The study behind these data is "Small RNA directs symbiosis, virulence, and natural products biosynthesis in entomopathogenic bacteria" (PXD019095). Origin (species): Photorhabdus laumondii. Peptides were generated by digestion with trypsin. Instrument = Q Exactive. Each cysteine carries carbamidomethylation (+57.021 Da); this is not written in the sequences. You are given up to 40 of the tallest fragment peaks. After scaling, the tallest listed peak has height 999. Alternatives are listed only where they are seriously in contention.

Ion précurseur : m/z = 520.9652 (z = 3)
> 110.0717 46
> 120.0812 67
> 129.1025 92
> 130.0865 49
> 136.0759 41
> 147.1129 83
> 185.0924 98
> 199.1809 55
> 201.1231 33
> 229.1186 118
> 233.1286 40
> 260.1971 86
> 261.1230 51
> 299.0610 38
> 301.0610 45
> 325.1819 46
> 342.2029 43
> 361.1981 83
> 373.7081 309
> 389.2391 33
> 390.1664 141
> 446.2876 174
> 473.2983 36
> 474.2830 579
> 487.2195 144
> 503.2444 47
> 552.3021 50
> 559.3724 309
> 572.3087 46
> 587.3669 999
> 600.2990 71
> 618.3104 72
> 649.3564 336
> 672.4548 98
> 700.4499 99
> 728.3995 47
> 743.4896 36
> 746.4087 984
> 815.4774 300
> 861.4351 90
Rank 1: RGFILIDPPYELK [very strong]
Molecular formula: C75H117N17O19 | Precursor mass error: +1.7 ppm | Share of listed intensity explained: 92% | Backbone bonds with an ion: 10 of 12 | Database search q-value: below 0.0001 | From protein: Ribosomal RNA large subunit methyltransferase J (rlmJ, A0A6L9JST6) | Organism: Photorhabdus laumondii | Observed mass: 1559.874 Da | Order not shown by the fragments: R1-F3
Matched peaks:
120.0812 → immonium F
129.1025 → y1-H2O
130.0865 → y1-NH3
136.0759 → immonium Y
147.1129 → y1
201.1231 → internal ID-CO
229.1186 → internal ID
233.1286 → internal PY-CO
260.1971 → y2
261.1230 → internal PY
325.1819 → y5^2
342.2029 → internal LID
361.1981 → b3
373.7081 → y6^2
389.2391 → y3
390.1664 → internal PYE
446.2876 → a4
474.2830 → b4
487.2195 → internal PPYE
503.2444 → internal PYEL
552.3021 → y4
559.3724 → a5
587.3669 → b5
600.2990 → internal PPYEL
649.3564 → y5
672.4548 → a6
700.4499 → b6
728.3995 → y6-H2O
746.4087 → y6
815.4774 → b7
861.4351 → y7